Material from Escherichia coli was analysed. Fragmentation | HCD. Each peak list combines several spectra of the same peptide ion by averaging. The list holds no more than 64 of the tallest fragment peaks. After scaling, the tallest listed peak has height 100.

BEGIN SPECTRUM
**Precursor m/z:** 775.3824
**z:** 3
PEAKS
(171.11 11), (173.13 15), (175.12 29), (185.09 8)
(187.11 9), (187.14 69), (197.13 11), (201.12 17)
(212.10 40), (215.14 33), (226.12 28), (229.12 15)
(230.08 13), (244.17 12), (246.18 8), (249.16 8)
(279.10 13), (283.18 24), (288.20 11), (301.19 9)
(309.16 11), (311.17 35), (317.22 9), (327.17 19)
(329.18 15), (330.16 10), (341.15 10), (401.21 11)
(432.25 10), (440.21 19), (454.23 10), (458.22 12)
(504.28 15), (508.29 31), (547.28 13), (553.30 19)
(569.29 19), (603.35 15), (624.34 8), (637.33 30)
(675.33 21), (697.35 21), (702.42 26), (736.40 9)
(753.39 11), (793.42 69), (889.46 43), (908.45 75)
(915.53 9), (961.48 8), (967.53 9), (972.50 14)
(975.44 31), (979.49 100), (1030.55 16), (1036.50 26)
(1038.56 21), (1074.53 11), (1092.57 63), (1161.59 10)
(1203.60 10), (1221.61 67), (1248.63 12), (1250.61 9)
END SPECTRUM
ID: TLPQTLEQYDVM[Oxidation]LTQDDAVK
Certainty: fairly high, 90%
Lower-ranked matches: none
Modified residues: oxidation on M12; Calculated mass: 2323.1253 Da; Source protein: Dihydroxy-acid dehydratase (ilvD, P05791); Species: Escherichia coli; Order not shown by the fragments: T1-L2, P3-V11, L13-T14, V19-K20
Peak identities:
| m/z | ion |
|---|---|
| 187.14 | a2 |
| 889.46 | y8 |
| 215.14 | b2 |
| 1036.50 | y9 |
| 697.35 | internal PQTLEQ |
| 675.33 | y6 |
| 327.17 | internal PQT |
| 569.29 | internal PQTLE |
| 972.50 | y9-CH4SO |
| 547.28 | y5 |
| 458.22 | internal LTQD |
| 197.13 | b2-H2O |
| 309.16 | internal PQT-H2O |
| 432.25 | y4 |
| 317.22 | y3 |
| 246.18 | y2 |